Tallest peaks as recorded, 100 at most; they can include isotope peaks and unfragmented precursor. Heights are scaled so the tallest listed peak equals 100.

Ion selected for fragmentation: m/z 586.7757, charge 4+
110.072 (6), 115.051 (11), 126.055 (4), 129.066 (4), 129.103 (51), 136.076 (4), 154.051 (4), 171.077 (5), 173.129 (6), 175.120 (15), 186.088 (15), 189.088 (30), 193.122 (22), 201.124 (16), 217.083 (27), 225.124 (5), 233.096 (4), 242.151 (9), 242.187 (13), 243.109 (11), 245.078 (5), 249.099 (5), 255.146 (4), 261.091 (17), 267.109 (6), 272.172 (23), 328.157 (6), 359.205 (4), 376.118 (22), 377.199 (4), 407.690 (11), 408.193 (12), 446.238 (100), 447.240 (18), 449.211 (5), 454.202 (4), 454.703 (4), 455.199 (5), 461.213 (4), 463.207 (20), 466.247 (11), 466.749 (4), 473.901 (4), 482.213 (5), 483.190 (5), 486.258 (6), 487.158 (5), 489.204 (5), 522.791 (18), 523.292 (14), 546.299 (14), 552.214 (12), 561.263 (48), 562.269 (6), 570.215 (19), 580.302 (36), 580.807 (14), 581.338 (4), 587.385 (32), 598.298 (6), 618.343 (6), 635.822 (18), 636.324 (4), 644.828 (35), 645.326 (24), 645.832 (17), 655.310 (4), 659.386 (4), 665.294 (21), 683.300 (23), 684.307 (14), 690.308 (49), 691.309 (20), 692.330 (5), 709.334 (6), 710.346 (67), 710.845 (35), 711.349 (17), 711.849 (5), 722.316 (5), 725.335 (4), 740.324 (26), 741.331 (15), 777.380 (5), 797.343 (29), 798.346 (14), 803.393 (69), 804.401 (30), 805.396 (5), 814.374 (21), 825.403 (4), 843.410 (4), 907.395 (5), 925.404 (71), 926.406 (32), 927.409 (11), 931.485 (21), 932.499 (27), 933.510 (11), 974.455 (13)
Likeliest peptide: SEEHSLGGQMEDIKLEDSSPR (99%)
Modifications: none | Formula: C95H154N28O39S | Calculated mass: 2343.0649 Da | Precursor error: +3.8 ppm | Matched intensity: 79% | Precursor neutral mass: 2343.074 Da
Ions assigned: 110.072 = imm H, 115.051 = int(GG), 173.129 = int(SL-CO), 175.120 = y1, 186.088 = int(GQ), 189.088 = a2, 201.124 = int(SL), 217.083 = b2, 233.096 = int(ME-CO), 242.187 = int(IK), 243.109 = int(GGQ), 245.078 = int(ED), 249.099 = int(EH-H2O), 255.146 = y2-NH3, 261.091 = int(ME), 267.109 = int(EH), 272.172 = y2, 359.205 = y3, 376.118 = int(MED), 446.238 = y4, 447.240 = y4 M+1, 454.202 = b9-H2O++, 454.703 = b9-H2O++ M+1, 463.207 = b9++, 466.247 = y8++, 466.749 = y8++ M+1, 473.901 = y12+++, 483.190 = b4, 486.258 = int(EDIK), 489.204 = int(MEDI), 522.791 = y9++, 523.292 = y9++ M+1, 552.214 = b5-H2O, 561.263 = y5, 562.269 = y5 M+1, 570.215 = b5, 580.302 = y10++, 580.807 = y10++ M+1, 635.822 = y11-H2O++, 636.324 = y11-H2O++ M+1, 644.828 = y11++, 645.326 = y11++ M+1, 645.832 = y11++ M+2, 655.310 = a6, 665.294 = b6-H2O, 683.300 = b6, 684.307 = b6 M+1, 690.308 = y6, 691.309 = y6 M+1, 710.346 = y12++, 710.845 = y12++ M+1, 711.349 = y12++ M+2, 711.849 = y12++ M+3, 722.316 = b7-H2O, 740.324 = b7, 741.331 = b7 M+1, 797.343 = b8, 798.346 = b8 M+1, 803.393 = y7, 804.401 = y7 M+1, 907.395 = b9-H2O, 925.404 = b9, 926.406 = b9 M+1, 927.409 = b9 M+2, 931.485 = y8

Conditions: Species of origin: Homo sapiens. Fragmentation type: HCD.